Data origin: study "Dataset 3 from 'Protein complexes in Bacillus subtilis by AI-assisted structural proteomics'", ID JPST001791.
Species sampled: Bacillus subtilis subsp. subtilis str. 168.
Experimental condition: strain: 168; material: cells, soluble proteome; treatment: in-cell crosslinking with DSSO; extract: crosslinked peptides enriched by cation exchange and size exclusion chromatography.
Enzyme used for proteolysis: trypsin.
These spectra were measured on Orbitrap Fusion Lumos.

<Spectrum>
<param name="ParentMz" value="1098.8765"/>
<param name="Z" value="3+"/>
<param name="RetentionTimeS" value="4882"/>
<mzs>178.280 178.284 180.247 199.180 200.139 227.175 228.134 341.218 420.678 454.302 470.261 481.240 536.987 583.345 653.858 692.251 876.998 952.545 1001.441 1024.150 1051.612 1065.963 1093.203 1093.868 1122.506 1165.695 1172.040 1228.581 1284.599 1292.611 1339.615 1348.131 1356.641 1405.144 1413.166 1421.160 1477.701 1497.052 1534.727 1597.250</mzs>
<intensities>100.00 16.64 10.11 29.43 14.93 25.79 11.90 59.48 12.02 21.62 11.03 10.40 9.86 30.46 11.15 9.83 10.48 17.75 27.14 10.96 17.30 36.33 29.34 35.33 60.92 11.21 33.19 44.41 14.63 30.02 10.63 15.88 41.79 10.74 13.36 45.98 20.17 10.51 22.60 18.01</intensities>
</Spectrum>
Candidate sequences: {"ILNLEQQLVLEAFQSEYNQTRDEQEEK": 0.90}
Elemental formula: C142H224N38O52
Precursor mass error: +0.8 ppm
Explained intensity: 67%
Bonds covered: 10 of 26
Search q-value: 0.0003
Source protein: Heme-based aerotactic transducer HemAT (hemAT, O07621)
Observed mass: 3293.608 Da
Ions assigned:
a2	199.180
int LN-CO	200.139
b2	227.175
int LN	228.134
b3	341.218
b4	454.302
int LNLE	470.261
b5	583.345
b8	952.545
y16++	1001.441
b9	1051.612
y17++	1065.963
precursor-NH3+++	1093.203
y18++	1122.506
y19++	1172.040
y20++	1228.581
y21++	1292.611
y22-NH3++	1348.131
y22++	1356.641
y23++	1421.160
y24++	1477.701
y25++	1534.727